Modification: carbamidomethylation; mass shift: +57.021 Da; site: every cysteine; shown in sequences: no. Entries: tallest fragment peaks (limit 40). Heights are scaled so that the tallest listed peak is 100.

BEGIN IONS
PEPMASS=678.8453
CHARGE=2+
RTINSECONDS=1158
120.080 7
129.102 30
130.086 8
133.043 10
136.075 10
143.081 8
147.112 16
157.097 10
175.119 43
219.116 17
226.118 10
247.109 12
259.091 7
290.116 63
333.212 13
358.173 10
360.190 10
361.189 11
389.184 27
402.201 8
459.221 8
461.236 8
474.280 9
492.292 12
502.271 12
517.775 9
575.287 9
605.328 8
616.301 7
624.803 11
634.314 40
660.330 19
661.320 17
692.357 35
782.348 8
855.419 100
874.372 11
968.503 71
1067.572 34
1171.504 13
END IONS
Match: AAM(ox)VLYSNSASVK - confident, 99%
PTMs: oxidation on M3
Calculated mass: 1355.6755 Da
Mass error: +0.4 ppm
Matched intensity: 68%
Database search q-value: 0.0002
Order not fixed by the main ion series: N8-A10, S11-V12
What each peak is: y8 at 855.419, y9 at 968.503, b3 at 290.116, y12-18^2 at 634.314, y7 at 692.357, y10 at 1067.572, y1-18 at 129.102, b4 at 389.184, M(ox)V-28 internal at 219.116, y1 at 147.112, y3 at 333.212, M(ox)V internal at 247.109, b5 at 502.271, a4 at 361.189, immonium Y at 136.075, b3-64 at 226.118, b2 at 143.081, y6 at 605.328, y1-17 at 130.086

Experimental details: Peptides were generated by digestion with trypsin. Fragmentation mode: HCD.